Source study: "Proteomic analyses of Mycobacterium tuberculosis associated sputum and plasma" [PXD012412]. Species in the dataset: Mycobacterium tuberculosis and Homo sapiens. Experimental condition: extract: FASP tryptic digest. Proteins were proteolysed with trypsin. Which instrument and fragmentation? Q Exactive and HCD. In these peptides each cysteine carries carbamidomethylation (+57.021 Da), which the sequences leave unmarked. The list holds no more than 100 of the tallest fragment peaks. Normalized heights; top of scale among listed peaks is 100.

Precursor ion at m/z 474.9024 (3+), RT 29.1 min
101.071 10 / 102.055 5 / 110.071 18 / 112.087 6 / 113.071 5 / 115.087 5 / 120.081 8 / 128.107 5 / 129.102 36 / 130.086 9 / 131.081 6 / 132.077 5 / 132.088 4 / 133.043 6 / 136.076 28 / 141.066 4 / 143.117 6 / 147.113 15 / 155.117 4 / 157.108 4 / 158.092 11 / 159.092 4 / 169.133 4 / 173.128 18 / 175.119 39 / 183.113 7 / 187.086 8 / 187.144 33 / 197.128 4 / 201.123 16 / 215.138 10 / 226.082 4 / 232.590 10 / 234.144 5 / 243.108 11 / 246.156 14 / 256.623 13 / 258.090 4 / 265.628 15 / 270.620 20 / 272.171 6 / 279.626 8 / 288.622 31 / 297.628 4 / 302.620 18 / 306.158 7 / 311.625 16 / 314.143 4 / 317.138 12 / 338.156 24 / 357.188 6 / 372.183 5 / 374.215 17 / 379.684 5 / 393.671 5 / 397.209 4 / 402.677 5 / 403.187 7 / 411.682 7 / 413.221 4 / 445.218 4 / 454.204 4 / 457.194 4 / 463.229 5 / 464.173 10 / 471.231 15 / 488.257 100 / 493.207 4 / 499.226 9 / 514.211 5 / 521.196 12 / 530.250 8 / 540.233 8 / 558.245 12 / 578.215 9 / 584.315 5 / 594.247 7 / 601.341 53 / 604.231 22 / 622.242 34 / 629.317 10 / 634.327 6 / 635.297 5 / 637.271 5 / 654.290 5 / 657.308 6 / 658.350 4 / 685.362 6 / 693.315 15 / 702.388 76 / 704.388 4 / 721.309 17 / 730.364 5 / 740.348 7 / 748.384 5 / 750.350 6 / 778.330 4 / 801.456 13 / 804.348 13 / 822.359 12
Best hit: RCM[Oxidation]GTVTLNQAR, probability 99%
PTMs: oxidation on M3 | Elemental formula: C55H99N21O19S2 | Explained intensity: 60% | Cleavages seen: 10 of 11 | From protein: Cathelicidin antimicrobial peptide (CAMP, P49913) | Location: 107-118 | Observed mass: 1421.685 Da | Order taken from the database: R1-C2
Interpreted peaks:
* 175.119 = y1
* 246.156 = y2
* 374.215 = y3
* 488.257 = y4
* 601.341 = y5
* 702.388 = y6
* 801.456 = y7
* 317.138 = b2
* 464.173 = b3
* 232.590 = b3(2+)
* 521.196 = b4
* 622.242 = b5
* 311.625 = b5(2+)
* 721.309 = b6
* 822.359 = b7
* 411.682 = b7(2+)
* 157.108 = y1-18
* 158.092 = y1-17
* 357.188 = y3-17
* 471.231 = y4-17
* 584.315 = y5-17
* 685.362 = y6-17
* 457.194 = b4-64
* 558.245 = b5-64
* 604.231 = b5-18
* 302.620 = b5-18(2+)
* 657.308 = b6-64
* 804.348 = b7-18
* 402.677 = b7-18(2+)
* 594.247 = a5
* 693.315 = a6
* 173.128 = internal TV-28
* 183.113 = internal TV-18
* 187.144 = internal TL-28
* 197.128 = internal TL-18
* 201.123 = internal TV
* 215.138 = internal TL
* 243.108 = internal NQ
* 314.143 = internal NQA
* 101.071 = imm. Q
* 112.087 = imm. R-17
* 133.043 = imm. C(cam)